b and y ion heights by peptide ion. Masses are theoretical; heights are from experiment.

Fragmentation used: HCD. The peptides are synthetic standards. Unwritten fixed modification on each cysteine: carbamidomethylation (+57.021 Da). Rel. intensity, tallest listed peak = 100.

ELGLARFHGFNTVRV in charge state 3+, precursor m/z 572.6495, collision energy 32
1) pk 118.09 9.0 <y1>
2) pk 243.13 5.0 <b2>
3) pk 274.19 2.0 <y2>
4) pk 300.16 3.0 <b3>
5) pk 373.26 3.0 <y3>
6) pk 413.24 2.0 <b4>
7) pk 462.76 1.0 <b8^2+>
8) pk 465.25 2.0 <y8^2+>
9) pk 474.30 4.0 <y4>
10) pk 484.28 3.0 <b5>
11) pk 491.27 2.0 <b9^2+>
12) pk 588.35 13.0 <y5>
13) pk 616.84 4.0 <y10^2+>
14) pk 640.38 1.0 <b6>
15) pk 652.35 23.0 <y11^2+>
16) pk 708.90 7.0 <y12^2+>
17) pk 735.41 7.0 <y6>
18) pk 737.41 100.0 <y13^2+>
19) pk 787.45 2.0 <b7>
20) pk 792.44 17.0 <y7>
21) pk 793.95 8.0 <y14^2+>
22) pk 929.50 2.0 <y8>
23) pk 1076.56 1.0 <y9>

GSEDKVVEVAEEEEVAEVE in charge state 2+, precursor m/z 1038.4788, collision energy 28
1) pk 148.06 41.0 <y1>
2) pk 247.13 90.0 <y2>
3) pk 274.10 2.0 <b3>
4) pk 376.17 12.0 <y3>
5) pk 389.13 10.0 <b4>
6) pk 447.21 24.0 <y4>
7) pk 472.24 5.0 <b9^2+>
8) pk 507.76 7.0 <b10^2+>
9) pk 546.28 8.0 <y5>
10) pk 572.28 13.0 <b11^2+>
11) pk 616.29 52.0 <b6>
12) pk 636.80 22.0 <b12^2+>
13) pk 675.32 3.0 <y6>
14) pk 701.32 41.0 <b13^2+>
15) pk 715.36 83.0 <b7>
16) pk 765.84 84.0 <b14^2+>
17) pk 804.36 3.0 <y7>
18) pk 815.38 29.0 <b15^2+>
19) pk 844.40 60.0 <b8>
20) pk 850.90 20.0 <b16^2+>
21) pk 915.42 46.0 <b17^2+>
22) pk 933.40 2.0 <y8>
23) pk 943.47 100.0 <b9>
24) pk 1014.51 56.0 <b10>
25) pk 1143.55 38.0 <b11>
26) pk 1272.60 24.0 <b12>
27) pk 1401.64 23.0 <b13>
28) pk 1530.68 37.0 <b14>
29) pk 1629.75 25.0 <b15>
30) pk 1700.79 12.0 <b16>
31) pk 1829.83 11.0 <b17>

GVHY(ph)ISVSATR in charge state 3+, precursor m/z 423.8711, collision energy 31
1) pk 175.12 12.0 <y1>
2) pk 217.62 3.0 <y4^2+>
3) pk 276.17 11.0 <y2>
4) pk 294.16 13.0 <b3>
5) pk 347.20 22.0 <y3>
6) pk 369.15 3.0 <b6^2+>
7) pk 434.24 100.0 <y4>
8) pk 533.30 10.0 <y5>
9) pk 537.19 22.0 <b4>
10) pk 620.34 7.0 <y6>
11) pk 650.27 11.0 <b5>
12) pk 737.30 19.0 <b6>

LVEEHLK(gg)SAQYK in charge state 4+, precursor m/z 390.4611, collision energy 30
1) pk 147.11 64.0 <y1>
2) pk 213.16 30.0 <b2>
3) pk 219.62 1.0 <y3^2+>
4) pk 255.14 2.0 <y4^2+>
5) pk 304.66 2.0 <b5^2+>
6) pk 310.18 96.0 <y2>
7) pk 342.20 2.0 <b3>
8) pk 361.20 1.0 <b6^2+>
9) pk 419.72 5.0 <y6^2+>
10) pk 438.23 26.0 <y3>
11) pk 471.24 2.0 <b4>
12) pk 476.27 6.0 <y7^2+>
13) pk 482.58 3.0 <y11^3+>
14) pk 509.27 33.0 <y4>
15) pk 544.80 40.0 <y8^2+>
16) pk 596.30 100.0 <y5>
17) pk 608.30 42.0 <b5>
18) pk 609.32 28.0 <y9^2+>
19) pk 625.33 7.0 <b10^2+>
20) pk 673.84 47.0 <y10^2+>
21) pk 723.37 2.0 <y11^2+>
22) pk 838.44 21.0 <y6>
23) pk 951.53 14.0 <y7>
24) pk 1088.58 2.0 <y8>